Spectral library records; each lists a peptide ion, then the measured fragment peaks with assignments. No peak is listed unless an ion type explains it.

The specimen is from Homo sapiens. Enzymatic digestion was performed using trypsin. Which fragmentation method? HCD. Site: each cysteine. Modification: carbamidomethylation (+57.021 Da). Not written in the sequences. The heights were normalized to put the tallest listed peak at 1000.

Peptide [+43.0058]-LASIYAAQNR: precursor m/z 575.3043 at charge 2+
- 157.0974  338 <b(1)+>
- 175.1188  145 <y(1)+>
- 228.1336  235 <b(2)+>
- 297.1551  459 <b(3)-H2O+>
- 315.1652  71 <b(3)+>
- 410.2373  216 <b(4)-H2O+>
- 417.2199  72 <y(3)+>
- 488.2598  292 <y(4)+>
- 559.2966  408 <y(5)+>
- 722.3590  1000 <y(6)+>
- 835.4477  167 <y(7)+>
- 922.4756  327 <y(8)+>
- 993.5136  213 <y(9)+>
Conf.: high

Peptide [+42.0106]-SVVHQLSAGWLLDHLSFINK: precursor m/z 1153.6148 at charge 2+
- 110.0717  679 <Imm-H>
- 211.1080  295 <b(2)-H2O+>
- 229.1187  208 <b(2)+>
- 261.1564  215 <y(2)+>
- 266.1250  312 <internal HQ>
- 328.1873  176 <b(3)+>
- 365.1941  115 <internal VHQ>
- 374.2409  121 <y(3)+>
- 465.2462  710 <b(4)+>
- 521.3085  151 <y(4)+>
- 593.3052  1000 <b(5)+>
- 608.3409  325 <y(5)+>
- 706.3896  512 <b(6)+>
- 721.4279  160 <y(6)+>
- 775.4091  148 <b(7)-H2O+>
- 793.4169  262 <b(7)+>
- 846.4476  224 <b(8)-H2O+>
- 858.4837  362 <y(7)+>
- 884.4656  111 <b(16)-H2O++>
- 893.4714  107 <b(16)++>
- 921.4812  167 <b(9)+>
- 957.9967  139 <b(17)-H2O++>
- 973.5133  150 <y(8)+>
- 990.0320  199 <y(17)++>
- 1079.5632  98 <a(10)+>
- 1080.5605  132 <b(19)++>
- 1086.5947  135 <y(9)+>
- 1107.5668  102 <b(10)+>
- 1145.1097  173 <p-NH3++>
- 1199.6814  134 <y(10)+>
- 1220.6417  111 <b(11)+>
- 1442.7866  188 <y(12)+>
- 1443.7860  193 <y(12)+ M+1>
- 1448.7529  133 <b(13)+>
- 1513.8151  131 <y(13)+>
- 1600.8516  266 <y(14)+>
- 1713.9312  225 <y(15)+>
Conf.: high

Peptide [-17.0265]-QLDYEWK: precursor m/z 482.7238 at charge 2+
- 129.1023  173 <y(1)-H2O+>
- 130.0863  199 <y(1)-NH3+>
- 136.0757  555 <Imm-Y>
- 147.1128  353 <y(1)+>
- 159.0917  112 <Imm-W>
- 197.1284  721 <a(2)+>
- 225.1231  345 <b(2)+>
- 293.1131  76 <internal YE>
- 315.1824  69 <y(2)-H2O+>
- 316.1647  96 <y(2)-NH3+>
- 333.1917  1000 <y(2)+>
- 340.1498  222 <b(3)+>
- 444.2242  586 <y(3)-H2O+>
- 462.2347  491 <y(3)+>
- 475.2181  69 <a(4)+>
- 503.2156  56 <b(4)+>
- 625.2971  187 <y(4)+>
- 740.3242  226 <y(5)+>
Conf.: high